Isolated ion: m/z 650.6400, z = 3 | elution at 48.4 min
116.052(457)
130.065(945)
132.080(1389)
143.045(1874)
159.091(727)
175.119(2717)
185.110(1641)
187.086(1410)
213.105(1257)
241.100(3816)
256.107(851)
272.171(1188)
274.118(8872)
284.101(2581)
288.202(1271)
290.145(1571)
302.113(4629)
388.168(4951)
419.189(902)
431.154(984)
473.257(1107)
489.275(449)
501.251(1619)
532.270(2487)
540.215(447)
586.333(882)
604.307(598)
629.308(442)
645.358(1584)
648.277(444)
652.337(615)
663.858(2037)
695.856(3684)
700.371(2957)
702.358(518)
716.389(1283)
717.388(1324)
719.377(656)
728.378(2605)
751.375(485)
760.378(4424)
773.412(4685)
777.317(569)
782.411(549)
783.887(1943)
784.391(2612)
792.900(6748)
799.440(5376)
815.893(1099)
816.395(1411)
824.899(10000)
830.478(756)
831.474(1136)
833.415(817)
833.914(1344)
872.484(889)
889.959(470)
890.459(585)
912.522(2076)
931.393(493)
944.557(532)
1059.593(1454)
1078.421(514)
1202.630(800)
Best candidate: DWEESRQM[Oxidation]VGALLEDR (confidence 0.90)
PTMs: oxidation on M8
Calculated mass: 1948.8949 Da
Precursor error: +1.7 ppm
Intensity explained: 56%
Bond coverage: 13 of 15
Protein match: ER membrane protein complex subunit 9 (EMC9, Q9Y3B6)
Protein positions: 152-167
Peaks accounted for:
* 159.091 = imm(W)
* 175.119 = y1
* 274.118 = a2
* 284.101 = b2-H2O
* 290.145 = y2
* 302.113 = b2
* 419.189 = y3
* 431.154 = b3
* 532.270 = y4
* 629.308 = precursor-CH4SO+++
* 645.358 = y5
* 652.337 = y11++
* 663.858 = y12-CH4SO++
* 695.856 = y12++
* 716.389 = y6
* 728.378 = y13-CH4SO++
* 751.375 = y13-H2O++
* 760.378 = y13++
* 773.412 = y7
* 792.900 = y14-CH4SO++
* 815.893 = y14-H2O++
* 816.395 = y14-H2O++ isotope
* 824.899 = y14++
* 872.484 = y8
* 931.393 = b7
* 1078.421 = b8

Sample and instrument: Organism of origin: Homo sapiens. Enzymatic digestion was performed using trypsin. Note that fragmentation was by HCD.